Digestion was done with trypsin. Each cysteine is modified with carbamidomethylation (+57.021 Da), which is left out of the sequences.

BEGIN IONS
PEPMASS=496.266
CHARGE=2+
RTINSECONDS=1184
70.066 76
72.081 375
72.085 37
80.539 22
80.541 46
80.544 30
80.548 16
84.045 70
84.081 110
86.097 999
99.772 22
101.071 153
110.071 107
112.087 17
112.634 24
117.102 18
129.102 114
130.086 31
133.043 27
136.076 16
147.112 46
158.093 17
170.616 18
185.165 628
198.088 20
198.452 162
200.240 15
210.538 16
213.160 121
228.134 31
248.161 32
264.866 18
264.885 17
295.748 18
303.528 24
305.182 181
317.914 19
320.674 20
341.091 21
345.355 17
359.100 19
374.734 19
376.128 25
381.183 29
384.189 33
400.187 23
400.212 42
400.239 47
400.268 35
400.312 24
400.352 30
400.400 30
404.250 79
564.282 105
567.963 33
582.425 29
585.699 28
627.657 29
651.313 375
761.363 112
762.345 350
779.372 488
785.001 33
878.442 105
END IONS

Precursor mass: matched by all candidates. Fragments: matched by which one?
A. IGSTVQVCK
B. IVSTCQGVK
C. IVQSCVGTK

C; IVQSCVGTK. Matched b and y ions stand at 2 for A, 4 for B and 9 for C.

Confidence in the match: 99%
Peak assignments: 147.11 = y1; 248.16 = y2; 305.18 = y3; 404.25 = y4; 564.28 = y5; 651.31 = y6; 779.37 = y7; 878.44 = y8; 213.16 = b2; 129.10 = y1-18; 130.09 = y1-17; 761.36 = y7-18; 762.35 = y7-17; 381.18 = y7-18(2+); 185.17 = a2; 228.13 = int VQ; 376.13 = int QSC; 72.08 = imm(V); 84.05 = imm(Q-17); 84.08 = imm(K-17); 86.10 = imm(L/I); 101.07 = imm(Q); 133.04 = imm(C(cam))